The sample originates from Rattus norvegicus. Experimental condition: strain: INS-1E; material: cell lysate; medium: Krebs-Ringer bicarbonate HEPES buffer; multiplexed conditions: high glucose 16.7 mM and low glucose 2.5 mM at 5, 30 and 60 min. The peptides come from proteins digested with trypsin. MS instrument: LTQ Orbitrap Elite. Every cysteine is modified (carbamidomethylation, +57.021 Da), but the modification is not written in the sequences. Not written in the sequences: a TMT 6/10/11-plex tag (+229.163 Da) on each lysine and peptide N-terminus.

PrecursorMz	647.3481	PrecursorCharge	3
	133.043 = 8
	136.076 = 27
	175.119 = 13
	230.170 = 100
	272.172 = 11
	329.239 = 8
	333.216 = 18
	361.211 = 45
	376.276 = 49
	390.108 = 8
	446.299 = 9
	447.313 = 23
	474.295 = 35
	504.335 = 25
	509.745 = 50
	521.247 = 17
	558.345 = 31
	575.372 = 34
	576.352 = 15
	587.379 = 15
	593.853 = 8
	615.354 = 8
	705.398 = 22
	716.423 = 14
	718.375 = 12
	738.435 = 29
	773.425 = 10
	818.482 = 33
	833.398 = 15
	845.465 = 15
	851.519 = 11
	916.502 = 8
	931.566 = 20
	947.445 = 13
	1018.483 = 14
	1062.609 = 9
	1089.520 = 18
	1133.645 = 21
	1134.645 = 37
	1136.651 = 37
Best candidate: SQICDNAALYAQK (confident, 99%)
Elemental formula: C78[13C]8H140N20[15N]2O26S
Explained intensity: 49%
Bonds covered: 10 of 12
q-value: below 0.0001
Source protein: Exportin-2 (Cse1l, A0ABK0L107)
Organism: Rattus norvegicus
Observed mass: 1939.022 Da
Order not fixed by the main ion series: S1-I3
Peak annotations:
  133.043 Imm-C(cam)
  136.076 Imm-Y
  230.170 tag ion
  361.211 y4-NH3²⁺
  376.276 y1
  390.108 int(CDN)
  504.335 y2
  558.345 b3
  575.372 y3
  718.375 b4
  738.435 y4
  833.398 b5
  851.519 y5
  947.445 b6
  1018.483 b7
  1089.520 b8